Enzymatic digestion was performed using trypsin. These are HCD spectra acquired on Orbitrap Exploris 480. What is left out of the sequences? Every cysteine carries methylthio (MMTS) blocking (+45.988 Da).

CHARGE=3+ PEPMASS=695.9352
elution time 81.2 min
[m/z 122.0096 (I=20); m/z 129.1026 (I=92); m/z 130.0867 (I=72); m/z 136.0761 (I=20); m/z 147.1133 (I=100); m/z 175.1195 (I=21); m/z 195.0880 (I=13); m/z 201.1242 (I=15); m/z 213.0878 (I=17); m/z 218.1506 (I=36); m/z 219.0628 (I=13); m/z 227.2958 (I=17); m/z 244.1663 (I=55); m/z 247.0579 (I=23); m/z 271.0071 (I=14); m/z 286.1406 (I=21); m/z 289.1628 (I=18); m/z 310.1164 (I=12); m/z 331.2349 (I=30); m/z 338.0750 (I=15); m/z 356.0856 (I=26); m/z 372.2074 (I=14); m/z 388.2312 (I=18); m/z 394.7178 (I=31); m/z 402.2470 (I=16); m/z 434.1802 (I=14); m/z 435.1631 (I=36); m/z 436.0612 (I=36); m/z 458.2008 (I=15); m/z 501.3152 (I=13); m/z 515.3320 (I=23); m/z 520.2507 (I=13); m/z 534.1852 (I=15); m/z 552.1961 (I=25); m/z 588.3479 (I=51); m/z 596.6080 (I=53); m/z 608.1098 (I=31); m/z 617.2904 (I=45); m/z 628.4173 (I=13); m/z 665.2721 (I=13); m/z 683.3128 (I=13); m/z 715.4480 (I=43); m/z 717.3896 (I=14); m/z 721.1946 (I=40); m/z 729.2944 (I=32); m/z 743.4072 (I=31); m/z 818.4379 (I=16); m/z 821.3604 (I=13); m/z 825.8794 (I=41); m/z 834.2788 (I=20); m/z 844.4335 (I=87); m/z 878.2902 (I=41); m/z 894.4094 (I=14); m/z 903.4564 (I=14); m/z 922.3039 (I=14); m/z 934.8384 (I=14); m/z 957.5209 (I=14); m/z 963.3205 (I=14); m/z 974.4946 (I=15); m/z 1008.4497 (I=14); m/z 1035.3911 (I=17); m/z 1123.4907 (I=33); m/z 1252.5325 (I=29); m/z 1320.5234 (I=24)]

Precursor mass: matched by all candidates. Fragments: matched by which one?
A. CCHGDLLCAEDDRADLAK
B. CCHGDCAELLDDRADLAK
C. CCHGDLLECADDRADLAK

C. Match counts for b and y ions: 15 for A, 11 for B and 18 for C.

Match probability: 0.99
Peak annotations:
122.0096: a1
129.1026: y1-H2O
130.0867: y1-NH3
147.1133: y1
201.1242: y2-NH3
218.1506: y2
271.0071: a2
286.1406: int. GDL
310.1164: int. HGD
331.2349: y3
394.7178: y7^2
436.0612: b3
458.2008: int. ADDR
596.6080: y16^3
608.1098: b5
683.3128: y12^2
721.1946: b6
825.8794: y15^2
834.2788: b7
878.2902: b15^2
894.4094: y16^2
903.4564: y8
934.8384: b16^2
963.3205: b8
974.4946: y9
1123.4907: y10
1252.5325: y11